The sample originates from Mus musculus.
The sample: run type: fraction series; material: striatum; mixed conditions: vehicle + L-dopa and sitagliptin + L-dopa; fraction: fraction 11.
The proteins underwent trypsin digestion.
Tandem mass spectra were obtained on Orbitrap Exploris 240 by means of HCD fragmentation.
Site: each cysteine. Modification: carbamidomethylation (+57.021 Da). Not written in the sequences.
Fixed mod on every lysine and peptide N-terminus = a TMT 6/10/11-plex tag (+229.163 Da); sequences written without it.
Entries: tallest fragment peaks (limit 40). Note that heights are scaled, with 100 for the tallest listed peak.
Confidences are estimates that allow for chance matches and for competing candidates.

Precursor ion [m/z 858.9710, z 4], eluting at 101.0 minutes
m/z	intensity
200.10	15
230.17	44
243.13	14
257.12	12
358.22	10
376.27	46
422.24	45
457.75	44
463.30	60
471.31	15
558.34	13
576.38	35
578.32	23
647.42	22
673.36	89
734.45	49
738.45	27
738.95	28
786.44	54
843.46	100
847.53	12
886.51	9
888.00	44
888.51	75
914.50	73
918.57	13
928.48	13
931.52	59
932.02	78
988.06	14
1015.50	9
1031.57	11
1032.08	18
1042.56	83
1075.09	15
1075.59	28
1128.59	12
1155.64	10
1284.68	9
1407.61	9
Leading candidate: QLSDLGAQLESSISPSDKAEAISALSK
Reliability: 99%
Modifications: only the fixed ones
Chemical formula: C140[13C]12H257N34[15N]3O51
Backbone bonds with an ion: 22 of 26
Organism: Mus musculus
Measured neutral mass: 3431.855 Da
Peak labels: [(376.27, "y1"), (463.30, "y2"), (576.38, "y3"), (647.42, "y4"), (734.45, "y5"), (847.53, "y6"), (918.57, "y7"), (738.45, "y10^2+"), (888.00, "y13^2+"), (931.52, "y14^2+"), (988.06, "y15^2+"), (1031.57, "y16^2+"), (1075.09, "y17^2+"), (358.22, "b1"), (471.31, "b2"), (558.34, "b3"), (673.36, "b4"), (786.44, "b5"), (843.46, "b6"), (914.50, "b7"), (1042.56, "b8"), (1155.64, "b9"), (1284.68, "b10"), (886.51, "a7"), (200.10, "int. AQ"), (243.13, "int. LE"), (257.12, "int. GAQ"), (230.17, "whole tag"), (738.95, "y10^2+ 13C"), (888.51, "y13^2+ 13C"), (932.02, "y14^2+ 13C"), (1032.08, "y16^2+ 13C"), (1075.59, "y17^2+ 13C")]